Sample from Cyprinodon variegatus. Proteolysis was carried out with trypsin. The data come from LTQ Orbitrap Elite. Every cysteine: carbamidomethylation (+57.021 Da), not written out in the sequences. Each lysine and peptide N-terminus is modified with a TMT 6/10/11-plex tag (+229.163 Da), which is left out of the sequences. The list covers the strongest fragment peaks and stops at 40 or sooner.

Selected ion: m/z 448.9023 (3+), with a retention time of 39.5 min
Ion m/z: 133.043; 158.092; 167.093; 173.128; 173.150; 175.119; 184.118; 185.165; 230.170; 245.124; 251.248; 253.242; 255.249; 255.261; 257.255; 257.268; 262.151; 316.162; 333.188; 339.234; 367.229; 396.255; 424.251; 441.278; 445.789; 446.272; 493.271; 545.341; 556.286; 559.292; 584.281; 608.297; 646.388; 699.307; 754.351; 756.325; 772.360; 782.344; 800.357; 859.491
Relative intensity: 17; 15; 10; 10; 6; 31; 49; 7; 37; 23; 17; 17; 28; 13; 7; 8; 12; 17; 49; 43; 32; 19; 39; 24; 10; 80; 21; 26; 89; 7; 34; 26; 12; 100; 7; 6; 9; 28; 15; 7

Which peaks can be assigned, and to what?
175.12 [y1]; 262.15 [y2]; 333.19 [y3]; 446.27 [y4]; 545.34 [y5]; 646.39 [y6]; 367.23 [b1]; 184.12 [b1++]; 424.25 [b2]; 584.28 [b3]; 699.31 [b4]; 800.36 [b5]; 158.09 [y1-NH3]; 245.12 [y2-NH3]; 316.16 [y3-NH3]; 782.34 [b5-H2O]; 339.23 [a1]; 396.26 [a2]; 556.29 [a3]; 772.36 [a5]; 133.04 [immonium C(cam)]; 230.17 [tag ion]

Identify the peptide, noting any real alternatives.
HGCDTVIASR
Confidence in the match: 0.99

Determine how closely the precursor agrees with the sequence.
The calculated value is m/z 448.9012, and the resulting error is +2.4 ppm.

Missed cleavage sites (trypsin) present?
There are none.